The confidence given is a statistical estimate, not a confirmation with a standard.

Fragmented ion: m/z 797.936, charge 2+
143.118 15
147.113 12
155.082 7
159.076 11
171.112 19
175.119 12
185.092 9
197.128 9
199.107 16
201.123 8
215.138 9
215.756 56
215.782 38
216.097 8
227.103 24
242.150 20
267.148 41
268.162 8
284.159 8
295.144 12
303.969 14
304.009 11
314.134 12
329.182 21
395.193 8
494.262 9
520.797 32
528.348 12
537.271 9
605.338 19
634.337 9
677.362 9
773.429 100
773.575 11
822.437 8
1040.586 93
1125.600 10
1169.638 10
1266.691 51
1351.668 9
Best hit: GLASPEPGLPAPYLGR (confident)
Molecular formula: C73H115N19O21
Calculated monoisotopic mass: 1593.8515 Da
Bond coverage: 8 of 15
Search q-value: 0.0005
Fragment ions: 143.118 -> a2 | 155.082 -> int(PG) | 159.076 -> int(AS) | 171.112 -> b2 | 175.119 -> y1 | 185.092 -> int(SP) | 199.107 -> int(PE-CO) | 227.103 -> int(PE) | 242.150 -> b3 | 314.134 -> int(SPE) | 329.182 -> b4 | 494.262 -> int(PEPGL) | 520.797 -> y10^2+ | 537.271 -> b6-H2O | 605.338 -> y5 | 677.362 -> y13^2+ | 773.429 -> y7 | 822.437 -> b9 | 1040.586 -> y10 | 1169.638 -> y11 | 1266.691 -> y12

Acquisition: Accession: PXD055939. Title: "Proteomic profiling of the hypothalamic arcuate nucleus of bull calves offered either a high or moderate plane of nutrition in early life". The sample under study is from Bos taurus. Recorded for this sample: material: hypothalamic arcuate nucleus. Digestion enzyme: trypsin. Acquired on Q Exactive HF with HCD.